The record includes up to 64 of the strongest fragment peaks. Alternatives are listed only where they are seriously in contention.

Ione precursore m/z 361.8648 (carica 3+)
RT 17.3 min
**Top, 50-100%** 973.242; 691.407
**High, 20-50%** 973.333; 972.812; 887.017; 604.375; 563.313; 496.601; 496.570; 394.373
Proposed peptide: TSGFSSITRK
Conf.: 60%
Competing matches: -
Precursor neutral mass: 1082.573 Da
Peak identities:
* 604.375 = y5
* 691.407 = y6

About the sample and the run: Derived from Spironucleus salmonicida. Conditions of this sample: extract: native anti-HA co-immunoprecipitation eluate. Proteins were cut into peptides with trypsin. Run on Orbitrap Fusion Lumos.